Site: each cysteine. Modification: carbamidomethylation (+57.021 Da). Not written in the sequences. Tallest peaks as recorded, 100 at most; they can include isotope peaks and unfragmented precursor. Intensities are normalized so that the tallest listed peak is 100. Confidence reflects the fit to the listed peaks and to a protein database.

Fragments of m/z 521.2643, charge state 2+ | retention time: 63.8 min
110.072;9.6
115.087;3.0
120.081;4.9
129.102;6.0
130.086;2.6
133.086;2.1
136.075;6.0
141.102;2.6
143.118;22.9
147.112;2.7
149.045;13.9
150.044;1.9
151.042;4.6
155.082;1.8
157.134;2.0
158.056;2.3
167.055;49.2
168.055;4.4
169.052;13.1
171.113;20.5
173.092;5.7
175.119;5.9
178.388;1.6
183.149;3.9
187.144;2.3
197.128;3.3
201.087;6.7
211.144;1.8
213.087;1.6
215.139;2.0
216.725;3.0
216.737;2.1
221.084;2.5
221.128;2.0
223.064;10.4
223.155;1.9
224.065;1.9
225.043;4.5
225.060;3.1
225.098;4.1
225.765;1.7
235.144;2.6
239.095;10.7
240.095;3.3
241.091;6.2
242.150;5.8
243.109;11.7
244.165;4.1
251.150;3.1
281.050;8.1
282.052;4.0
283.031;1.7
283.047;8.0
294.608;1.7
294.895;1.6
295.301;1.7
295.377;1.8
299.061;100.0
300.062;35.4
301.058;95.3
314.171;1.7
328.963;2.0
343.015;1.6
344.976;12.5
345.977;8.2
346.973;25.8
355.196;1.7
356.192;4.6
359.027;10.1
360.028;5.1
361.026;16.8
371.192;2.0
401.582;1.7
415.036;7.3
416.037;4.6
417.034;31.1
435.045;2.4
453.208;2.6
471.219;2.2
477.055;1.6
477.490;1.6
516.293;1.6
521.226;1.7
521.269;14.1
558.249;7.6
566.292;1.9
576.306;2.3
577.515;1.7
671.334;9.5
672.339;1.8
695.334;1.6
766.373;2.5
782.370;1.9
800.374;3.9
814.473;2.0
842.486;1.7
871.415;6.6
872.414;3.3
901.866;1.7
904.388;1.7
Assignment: GLAELSDLHS
Match probability: 0.98
Also possible: none in contention
Formula: C44H72N12O17 | Mass error: +0.2 ppm | Source protein: Predicted GTP-binding protein MMR1 (A0A0F7SID2) | Organism: Phaffia rhodozyma | Specificity: one end was not made by the enzyme
Assignments: 143.118: a2+, 171.113: b2+, 243.109: y2+, 110.072: immonium H, 671.334: y6+, 558.249: y5+, 871.415: y8+, 242.150: b3+, 356.192: y3+, 225.098: y2-H2O+, 800.374: y7+, 872.414: y8+ 13C, 453.208: y4-H2O+, 471.219: y4+, 371.192: b4+, 782.370: y7-H2O+, 672.339: y6+ 13C

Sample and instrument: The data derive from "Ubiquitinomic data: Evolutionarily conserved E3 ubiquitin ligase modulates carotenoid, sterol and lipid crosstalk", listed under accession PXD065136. Source organism: Phaffia rhodozyma. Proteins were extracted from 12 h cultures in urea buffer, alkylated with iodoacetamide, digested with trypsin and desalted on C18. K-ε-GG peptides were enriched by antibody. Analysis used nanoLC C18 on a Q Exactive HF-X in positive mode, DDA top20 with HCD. Sample details: strain: CBS 6938; material: cells; time: 12 h culture; extract: K-ε-GG ubiquitin remnant peptide enrichment. For digestion, trypsin was used. Which instrument and fragmentation? Q Exactive HF-X and HCD.